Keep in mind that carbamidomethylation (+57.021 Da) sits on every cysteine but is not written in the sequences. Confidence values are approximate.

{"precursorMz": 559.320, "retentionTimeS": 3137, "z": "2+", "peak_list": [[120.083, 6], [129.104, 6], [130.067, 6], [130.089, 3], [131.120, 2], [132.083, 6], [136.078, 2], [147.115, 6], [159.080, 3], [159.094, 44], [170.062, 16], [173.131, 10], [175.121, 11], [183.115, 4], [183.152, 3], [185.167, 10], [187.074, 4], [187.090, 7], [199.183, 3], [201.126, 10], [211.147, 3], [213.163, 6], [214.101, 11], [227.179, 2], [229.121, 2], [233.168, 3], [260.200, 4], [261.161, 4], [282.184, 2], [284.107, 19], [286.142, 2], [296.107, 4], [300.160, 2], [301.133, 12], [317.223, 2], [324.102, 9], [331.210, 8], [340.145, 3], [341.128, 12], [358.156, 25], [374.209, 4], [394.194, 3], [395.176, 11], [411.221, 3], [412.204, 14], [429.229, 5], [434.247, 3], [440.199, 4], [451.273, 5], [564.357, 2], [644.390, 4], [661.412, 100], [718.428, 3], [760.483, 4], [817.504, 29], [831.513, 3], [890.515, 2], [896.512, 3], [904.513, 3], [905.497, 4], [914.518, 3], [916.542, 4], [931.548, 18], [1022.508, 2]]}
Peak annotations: 175.121 (y1), 451.273 (y3), 564.357 (y4), 661.412 (y5), 331.210 (y5++), 760.483 (y6), 817.504 (y7), 931.548 (y8), 301.133 (b2), 358.156 (b3), 434.247 (y3-NH3), 644.390 (y5-NH3), 914.518 (y8-NH3), 284.107 (b2-NH3), 340.145 (b3-H2O), 341.128 (b3-NH3), 440.199 (b4-NH3), 183.152 (int PI-CO), 211.147 (int PI), 136.078 (Imm-Y), 159.094 (Imm-W)
Peptide call: WNGVPIYIR
How sure: confident
Modifications: none
Intensity explained: 59%
Bond coverage: 7 of 8
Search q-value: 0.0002
Protein match: Glucose-6-phosphate 1-dehydrogenase (zwf, A0A1D2LZM3)
Organism: Brochothrix thermosphacta
Order not shown by the fragments: Y7-I8

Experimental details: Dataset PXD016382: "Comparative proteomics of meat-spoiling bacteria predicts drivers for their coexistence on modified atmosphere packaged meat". Experimental condition: material: bacterial cells; medium: meat simulation medium; time: exponential growth phase. Proteins were cut into peptides with trypsin. For these measurements the instrument was Q Exactive HF-X and fragmentation was done by HCD.